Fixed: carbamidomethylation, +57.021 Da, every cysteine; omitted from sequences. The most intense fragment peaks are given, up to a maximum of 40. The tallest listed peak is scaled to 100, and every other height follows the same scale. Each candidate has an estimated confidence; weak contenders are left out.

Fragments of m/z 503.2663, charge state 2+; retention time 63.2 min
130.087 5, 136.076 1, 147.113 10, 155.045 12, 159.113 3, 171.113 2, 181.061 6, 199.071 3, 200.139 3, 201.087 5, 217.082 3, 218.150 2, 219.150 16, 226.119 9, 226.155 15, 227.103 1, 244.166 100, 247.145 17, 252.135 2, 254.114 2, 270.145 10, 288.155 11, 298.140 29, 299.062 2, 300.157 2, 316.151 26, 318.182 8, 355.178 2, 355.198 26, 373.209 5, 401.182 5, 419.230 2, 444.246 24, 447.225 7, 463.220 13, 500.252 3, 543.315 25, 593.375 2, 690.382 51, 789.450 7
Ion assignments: 130.087 y1-NH3+, 147.113 y1+, 171.113 internal VA, 199.071 b2-H2O+, 201.087 internal AE, 217.082 b2+, 219.150 internal VF-CO, 226.155 y2-H2O+, 227.103 internal EP, 244.166 y2+, 247.145 internal VF, 288.155 a3+, 298.140 b3-H2O+, 300.157 internal VAE, 316.151 b3+, 318.182 internal FVA, 355.198 y3-H2O+, 373.209 y3+, 444.246 y4+, 447.225 internal FVAE, 463.220 b4+, 543.315 y5+, 690.382 y6+, 789.450 y7+
Best match: [Formyl]-TSVFVAEPK
P(correct): 85%
PTMs: formylation on the N-terminus
Chemical formula: C46H72N10O15
Monoisotopic mass: 1004.5179 Da
Matched intensity: 86%
Bonds covered: 7 of 8
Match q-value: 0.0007

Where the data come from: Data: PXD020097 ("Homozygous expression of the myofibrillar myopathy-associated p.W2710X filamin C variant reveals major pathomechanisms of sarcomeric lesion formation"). Source species: Mus musculus. Laser microdissection of type I and II soleus fiber sarcoplasm; formic acid lysis, reduction/alkylation, tryptic digestion; ~200 ng peptides on UltiMate 3000 nano LC coupled to Q Exactive, label-free DDA; Mascot search, spectral counting. The sample: material: soleus muscle fiber sarcoplasm, laser-microdissected; extract: tryptic digest. The sample was digested using trypsin. Acquisition was done on Q Exactive.